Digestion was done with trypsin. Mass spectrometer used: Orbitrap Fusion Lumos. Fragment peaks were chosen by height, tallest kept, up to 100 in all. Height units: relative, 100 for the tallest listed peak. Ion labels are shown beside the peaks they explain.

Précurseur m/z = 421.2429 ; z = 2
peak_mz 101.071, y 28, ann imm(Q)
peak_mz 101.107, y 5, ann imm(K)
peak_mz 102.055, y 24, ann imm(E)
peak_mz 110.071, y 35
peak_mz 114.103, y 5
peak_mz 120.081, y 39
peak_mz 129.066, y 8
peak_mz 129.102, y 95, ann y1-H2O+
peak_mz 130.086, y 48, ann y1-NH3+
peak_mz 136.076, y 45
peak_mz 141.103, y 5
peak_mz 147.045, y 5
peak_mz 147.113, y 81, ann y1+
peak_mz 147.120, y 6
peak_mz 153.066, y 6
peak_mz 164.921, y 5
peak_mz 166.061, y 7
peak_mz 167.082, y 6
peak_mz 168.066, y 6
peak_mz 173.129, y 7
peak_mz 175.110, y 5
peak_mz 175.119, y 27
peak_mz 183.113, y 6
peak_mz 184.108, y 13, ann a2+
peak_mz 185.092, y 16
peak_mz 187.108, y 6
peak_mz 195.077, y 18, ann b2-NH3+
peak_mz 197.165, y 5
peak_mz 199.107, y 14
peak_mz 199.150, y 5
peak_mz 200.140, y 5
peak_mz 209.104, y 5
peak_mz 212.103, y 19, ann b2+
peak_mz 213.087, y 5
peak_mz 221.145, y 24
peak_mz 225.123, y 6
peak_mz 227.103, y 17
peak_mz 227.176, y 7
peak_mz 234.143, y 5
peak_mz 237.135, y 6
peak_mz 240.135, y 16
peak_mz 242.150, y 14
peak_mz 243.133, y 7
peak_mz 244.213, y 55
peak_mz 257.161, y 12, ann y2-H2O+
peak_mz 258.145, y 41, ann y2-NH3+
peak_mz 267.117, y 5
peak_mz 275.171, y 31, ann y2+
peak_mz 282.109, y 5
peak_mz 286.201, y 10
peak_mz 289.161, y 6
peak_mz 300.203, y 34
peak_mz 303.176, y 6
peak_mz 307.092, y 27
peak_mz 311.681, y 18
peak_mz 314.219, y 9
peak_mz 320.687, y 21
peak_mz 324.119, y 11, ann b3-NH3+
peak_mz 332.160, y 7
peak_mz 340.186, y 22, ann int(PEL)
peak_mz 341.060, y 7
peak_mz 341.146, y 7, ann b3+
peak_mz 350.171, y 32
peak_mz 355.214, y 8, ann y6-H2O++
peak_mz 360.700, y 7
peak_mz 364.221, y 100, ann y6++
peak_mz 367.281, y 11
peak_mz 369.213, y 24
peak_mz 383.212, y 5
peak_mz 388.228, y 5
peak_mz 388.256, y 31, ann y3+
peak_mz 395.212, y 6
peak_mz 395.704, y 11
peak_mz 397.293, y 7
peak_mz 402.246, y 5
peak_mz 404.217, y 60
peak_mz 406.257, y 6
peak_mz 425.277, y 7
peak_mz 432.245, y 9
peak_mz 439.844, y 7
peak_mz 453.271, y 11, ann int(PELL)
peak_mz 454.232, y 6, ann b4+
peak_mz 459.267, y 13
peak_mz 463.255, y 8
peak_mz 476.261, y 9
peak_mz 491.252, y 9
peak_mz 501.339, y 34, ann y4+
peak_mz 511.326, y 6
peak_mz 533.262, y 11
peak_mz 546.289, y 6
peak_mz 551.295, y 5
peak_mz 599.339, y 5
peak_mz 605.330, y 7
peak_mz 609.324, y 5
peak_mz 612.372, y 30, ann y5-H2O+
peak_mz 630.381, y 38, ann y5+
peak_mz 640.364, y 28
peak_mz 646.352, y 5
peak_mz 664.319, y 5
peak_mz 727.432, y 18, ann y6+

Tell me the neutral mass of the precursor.
Neutral mass = 2 × (m/z − 1.00728) = 840.471 Da.

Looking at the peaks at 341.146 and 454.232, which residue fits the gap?
Gap: 113.086 | Match: leucine or isoleucine (L/I) | Residue mass: 113.084

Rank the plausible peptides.
NPELLQK - very strong

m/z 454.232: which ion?
The peak at m/z 454.232 belongs to b4+, i.e. the first 4 residues (NPEL), charge 1+.

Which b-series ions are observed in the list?
b2, b3 and b4.

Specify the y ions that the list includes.
y1, y2, y3, y4, y5 and y6.